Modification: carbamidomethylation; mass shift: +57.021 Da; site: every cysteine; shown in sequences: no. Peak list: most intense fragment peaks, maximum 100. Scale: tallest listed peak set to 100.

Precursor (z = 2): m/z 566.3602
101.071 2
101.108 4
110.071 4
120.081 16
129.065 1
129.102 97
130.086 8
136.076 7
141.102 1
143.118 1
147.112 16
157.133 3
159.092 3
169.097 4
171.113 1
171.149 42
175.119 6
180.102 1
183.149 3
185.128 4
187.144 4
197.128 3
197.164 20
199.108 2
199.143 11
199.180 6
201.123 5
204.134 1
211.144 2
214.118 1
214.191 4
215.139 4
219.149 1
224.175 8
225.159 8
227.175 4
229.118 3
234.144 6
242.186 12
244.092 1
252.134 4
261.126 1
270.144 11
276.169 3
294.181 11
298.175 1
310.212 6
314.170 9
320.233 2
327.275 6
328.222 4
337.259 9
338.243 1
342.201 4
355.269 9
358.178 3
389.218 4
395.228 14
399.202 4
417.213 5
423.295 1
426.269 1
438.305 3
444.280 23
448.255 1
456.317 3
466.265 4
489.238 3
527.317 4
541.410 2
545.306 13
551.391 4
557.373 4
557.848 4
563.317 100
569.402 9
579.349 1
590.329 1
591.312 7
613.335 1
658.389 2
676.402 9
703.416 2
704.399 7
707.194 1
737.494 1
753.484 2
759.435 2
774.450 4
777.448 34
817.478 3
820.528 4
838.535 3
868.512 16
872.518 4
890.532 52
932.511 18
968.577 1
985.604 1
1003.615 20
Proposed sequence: KLITIPATFK
Match confidence: 70%
Other possibilities: KLLTIPATFK (30%)
Mass alone cannot separate the I and L versions.
Peaks accounted for, taking the likeliest candidate: y5 (563.317), y1-H2O (129.102), y8 (890.532), y7 (777.448), y9 (1003.615), y1 (147.112), imm(F) (120.081), y3 (395.228), y5-H2O (545.306), b2 (242.186), y2 (294.181), internal PAT (270.144), y6 (676.402), b3-H2O (337.259), b5 (569.402), b3 (355.269), y1-NH3 (130.086), b2-H2O (224.175), b2-NH3 (225.159), internal LI-CO (199.180), internal LIT-H2O (310.212), a3 (327.275), internal PATF (417.213), internal IT-CO (187.144), internal IT (215.139), b5-H2O (551.391), internal PA (169.097), y8-H2O (872.518), a1 (101.108), internal PAT-H2O (252.134), y4 (466.265), b8-H2O (820.528), internal LIT (328.222), a2 (214.191), internal LI (227.175), precursor-NH3(2+) (557.848), b4 (456.317), y2-H2O (276.169), internal IT-H2O (197.128), internal IP-CO (183.149), b4-H2O (438.305), b8 (838.535), a5 (541.410), y6-H2O (658.389), internal IP (211.144), y7-H2O (759.435), b9 (985.604), b7 (737.494), y4-H2O (448.255), internal PA-CO (141.102), b3-NH3 (338.243), b9-NH3 (968.577)
Further peaks fit a co-eluting peptide: VVDLIM(+15.99)PISK/2 at m/z 565.83, with b2 (199.143), y2 (234.144), b3 (314.170), y4 (444.280), y5 (591.312), y6 (704.399), y7 (817.478), y8 (932.511)

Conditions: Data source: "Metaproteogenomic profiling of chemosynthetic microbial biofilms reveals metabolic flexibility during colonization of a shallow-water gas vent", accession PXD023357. Metaproteogenomic study of filamentous chemosynthetic microbial biofilms at a shallow-water CO2/H2S gas vent, comparing a young biofilm (grown 4 days on glass slides) with an established filament community on rocks. One sample of each stage was analysed by label-free metaproteomics, with metagenomes used for protein identification. Sample conditions: organism: microbial mat metagenome (Epsilon- and Gammaproteobacteria); material: filamentous microbial biofilm; setting: shallow-water marine gas vent, about 3 m depth; extract: total protein, Laemmli buffer and urea, in-gel trypsin digest; method: label-free nanoLC-MS/MS, C18, Q Exactive HF, data-dependent acquisition. Enzyme used for proteolysis: trypsin.